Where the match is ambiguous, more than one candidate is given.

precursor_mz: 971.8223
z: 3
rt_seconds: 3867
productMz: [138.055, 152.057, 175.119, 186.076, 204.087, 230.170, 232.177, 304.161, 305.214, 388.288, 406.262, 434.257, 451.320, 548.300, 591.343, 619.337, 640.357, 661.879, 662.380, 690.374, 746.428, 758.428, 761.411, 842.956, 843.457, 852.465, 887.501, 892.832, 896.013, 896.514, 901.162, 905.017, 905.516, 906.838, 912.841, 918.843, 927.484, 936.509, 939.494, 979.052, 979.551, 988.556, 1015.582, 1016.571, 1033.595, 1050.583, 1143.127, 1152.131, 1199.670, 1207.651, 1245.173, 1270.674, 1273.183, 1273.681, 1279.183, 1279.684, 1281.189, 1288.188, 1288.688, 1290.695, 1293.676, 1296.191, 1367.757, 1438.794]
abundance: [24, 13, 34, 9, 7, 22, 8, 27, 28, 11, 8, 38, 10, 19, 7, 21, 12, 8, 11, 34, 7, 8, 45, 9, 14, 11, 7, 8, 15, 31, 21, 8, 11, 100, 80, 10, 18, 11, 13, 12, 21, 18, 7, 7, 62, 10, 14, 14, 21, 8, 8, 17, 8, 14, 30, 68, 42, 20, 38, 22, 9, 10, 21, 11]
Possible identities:
1. [TMTpro]-ENAAAPS[Phospho]PVRAPAPS[Phospho]PAK[TMTpro]EER (prob. 99%)
Mods: a TMTpro tag on the N-terminus, phosphorylation on S7, phosphorylation on S15 and a TMTpro tag on K18
Monoisotopic mass: 2912.4444 Da
Precursor mass error: +0.2 ppm
Bonds covered: 8 of 20
Organism: Homo sapiens
Measured neutral mass: 2912.445 Da
Order not fixed by the main ion series: P6-S15, P16-E19
Labelled peaks: 175.119 is y1 +R | 304.161 is y2 +E | 1033.595 is y6 | 434.257 is b1 +[TMTpro]-E | 548.300 is b2 +N | 619.337 is b3 +A | 690.374 is b4 +A | 761.411 is b5 +A | 1015.582 is y6-H2O | 1016.571 is y6-NH3 | 1199.670 is y8-H3PO4 | 1367.757 is y10-H3PO4 | 1438.794 is y11-H3PO4 | 896.013 is y14-H3PO4^2 | 927.484 is b7-H3PO4 | 640.357 is b10-H3PO4^2 | 406.262 is a1 | 591.343 is a3 | 662.380 is a4 | 305.214 is intact tag | 896.514 is y14-H3PO4^2+i

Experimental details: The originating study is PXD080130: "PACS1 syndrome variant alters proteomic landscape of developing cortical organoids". The sample was sourced from Homo sapiens. Sample details: material: cortical organoids. The protein sample was treated with trypsin for digestion. Instrument: Orbitrap Fusion Lumos, HCD.